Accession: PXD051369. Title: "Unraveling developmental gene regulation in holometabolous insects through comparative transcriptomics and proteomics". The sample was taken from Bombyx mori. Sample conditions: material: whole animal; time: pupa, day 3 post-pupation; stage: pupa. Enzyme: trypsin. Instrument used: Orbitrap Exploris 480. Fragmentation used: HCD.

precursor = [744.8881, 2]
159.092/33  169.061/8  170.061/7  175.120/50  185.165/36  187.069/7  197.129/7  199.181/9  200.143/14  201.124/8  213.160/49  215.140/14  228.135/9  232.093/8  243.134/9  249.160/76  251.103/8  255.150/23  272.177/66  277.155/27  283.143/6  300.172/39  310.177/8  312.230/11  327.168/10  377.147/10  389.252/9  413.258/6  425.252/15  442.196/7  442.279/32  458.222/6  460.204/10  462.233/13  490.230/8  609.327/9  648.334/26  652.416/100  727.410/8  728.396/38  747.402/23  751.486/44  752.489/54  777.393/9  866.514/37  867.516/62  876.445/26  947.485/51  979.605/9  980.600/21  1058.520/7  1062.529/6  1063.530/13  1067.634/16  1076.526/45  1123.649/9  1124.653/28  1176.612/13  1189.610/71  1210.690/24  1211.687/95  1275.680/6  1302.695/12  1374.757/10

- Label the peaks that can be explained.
  Imm-W 159.092
y1 175.120
a2 272.177
b2 300.172
b3 413.258
y4 462.233
y6 648.334
y7 747.402
y8 876.445
y9 947.485
y10-H2O 1058.520
y10 1076.526
y11 1189.610
y12 1302.695

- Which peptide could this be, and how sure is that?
  WLLEAEVSVSAER
Chance of being right: 0.99
Competing matches: none close

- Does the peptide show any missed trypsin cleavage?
  No.

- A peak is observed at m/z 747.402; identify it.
  mz=747.402; ion=y7; description=the last 7 residues (VSVSAER), charge 1+

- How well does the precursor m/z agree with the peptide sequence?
  The calculated m/z comes out at 744.8883, for an error of -0.2 ppm.

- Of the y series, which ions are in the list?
  y1, y4, y6, y7, y8, y9, y10, y11 and y12.